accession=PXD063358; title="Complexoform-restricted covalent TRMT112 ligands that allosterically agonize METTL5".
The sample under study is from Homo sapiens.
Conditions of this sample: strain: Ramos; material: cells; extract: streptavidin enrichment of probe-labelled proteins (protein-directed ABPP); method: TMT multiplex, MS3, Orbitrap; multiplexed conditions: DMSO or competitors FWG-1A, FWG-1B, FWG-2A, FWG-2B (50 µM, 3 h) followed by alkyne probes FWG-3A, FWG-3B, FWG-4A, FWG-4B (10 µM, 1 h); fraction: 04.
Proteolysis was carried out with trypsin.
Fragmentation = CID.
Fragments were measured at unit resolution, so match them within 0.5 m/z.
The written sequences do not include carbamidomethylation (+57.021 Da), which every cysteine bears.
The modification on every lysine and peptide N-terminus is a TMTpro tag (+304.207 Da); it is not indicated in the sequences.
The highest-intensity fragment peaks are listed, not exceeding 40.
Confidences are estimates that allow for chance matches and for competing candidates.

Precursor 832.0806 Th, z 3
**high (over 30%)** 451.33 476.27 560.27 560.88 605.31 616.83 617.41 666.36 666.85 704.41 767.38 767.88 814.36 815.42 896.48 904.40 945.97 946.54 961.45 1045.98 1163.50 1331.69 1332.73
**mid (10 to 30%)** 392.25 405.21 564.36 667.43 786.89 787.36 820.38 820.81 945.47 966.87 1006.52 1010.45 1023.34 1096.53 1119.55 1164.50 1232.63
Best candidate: SPECLDLLVDSGAEVEATER, 99%
Modified residues: only the fixed ones
Molecular formula: C98[13C]7H173N25[15N]2O40S
Bond coverage: 12 of 19
Order not shown by the fragments: P2-D6, D10-S11, A13-E14, E19-R20
Fragment matches: [(605.31, "y5"), (476.27, "y4"), (945.97, "b15++"), (961.45, "y9"), (704.41, "y6"), (1331.69, "b9"), (767.38, "b11++"), (904.40, "y8"), (1332.73, "b9 isotope"), (1163.50, "y11"), (1045.98, "b17++"), (1232.63, "b8"), (1119.55, "b7"), (1096.53, "b18++"), (1164.50, "y11 isotope"), (405.21, "y3"), (1010.45, "b16++"), (392.25, "b1"), (1006.52, "b6"), (786.89, "b12-H2O++")]